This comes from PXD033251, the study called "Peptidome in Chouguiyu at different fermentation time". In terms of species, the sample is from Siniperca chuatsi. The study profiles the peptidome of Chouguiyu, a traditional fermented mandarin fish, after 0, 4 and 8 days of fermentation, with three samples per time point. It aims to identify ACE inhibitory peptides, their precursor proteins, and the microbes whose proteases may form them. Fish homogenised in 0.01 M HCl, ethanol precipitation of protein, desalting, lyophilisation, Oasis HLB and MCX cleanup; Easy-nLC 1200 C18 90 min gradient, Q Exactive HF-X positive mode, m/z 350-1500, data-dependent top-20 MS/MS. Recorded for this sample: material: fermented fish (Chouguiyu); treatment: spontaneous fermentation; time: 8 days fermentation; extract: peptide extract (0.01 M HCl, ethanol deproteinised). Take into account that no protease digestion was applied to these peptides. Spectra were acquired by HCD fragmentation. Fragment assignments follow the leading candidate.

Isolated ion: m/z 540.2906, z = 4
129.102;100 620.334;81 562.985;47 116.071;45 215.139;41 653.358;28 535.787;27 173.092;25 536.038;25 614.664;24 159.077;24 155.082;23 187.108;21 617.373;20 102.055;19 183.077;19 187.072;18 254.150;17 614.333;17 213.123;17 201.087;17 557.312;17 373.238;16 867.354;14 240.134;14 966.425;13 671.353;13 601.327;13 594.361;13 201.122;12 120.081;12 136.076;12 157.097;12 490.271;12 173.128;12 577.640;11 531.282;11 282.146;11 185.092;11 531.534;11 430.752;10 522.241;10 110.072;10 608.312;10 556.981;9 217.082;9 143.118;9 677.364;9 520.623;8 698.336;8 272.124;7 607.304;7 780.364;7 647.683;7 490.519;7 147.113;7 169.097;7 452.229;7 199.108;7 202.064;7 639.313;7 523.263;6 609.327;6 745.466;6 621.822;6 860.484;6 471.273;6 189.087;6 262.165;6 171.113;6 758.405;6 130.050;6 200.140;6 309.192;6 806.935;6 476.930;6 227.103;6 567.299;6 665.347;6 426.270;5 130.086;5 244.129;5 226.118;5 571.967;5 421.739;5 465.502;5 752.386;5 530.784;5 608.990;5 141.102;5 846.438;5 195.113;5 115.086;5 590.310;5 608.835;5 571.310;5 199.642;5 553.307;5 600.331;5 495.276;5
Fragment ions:
a1: 102.055
y1-H2O: 129.102
y1-NH3: 130.086
y1: 147.113
a2: 173.092
b2-H2O: 183.077
b2: 201.087
VGD internal: 272.124
b3-H2O: 282.146
y5++: 309.192
y6++: 373.238
y7++: 430.752
y15++++: 465.502
y16++++: 490.271
y16++++ M+1: 490.519
y8++: 495.276
precursor-H2O++++: 535.787
precursor-NH3++++: 536.038
y13+++: 562.985
y14+++: 601.327
y10++: 608.835
y5: 617.373
y15+++: 620.334
y16+++: 653.358
b17+++: 671.353
b12-H2O++: 698.336
y6: 745.466
Possible identities: {"EAVGDWRKNIEDKADRKK": 0.99}
Modifications: none | Molecular formula: C92H152N30O30 | Calculated monoisotopic mass: 2157.1291 Da | Precursor error: +2.0 ppm | Backbone bonds with an ion: 10 of 17 | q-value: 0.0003 | Stretches of unproven order: E1-A2, W6-K8, N9-I10, A14-K17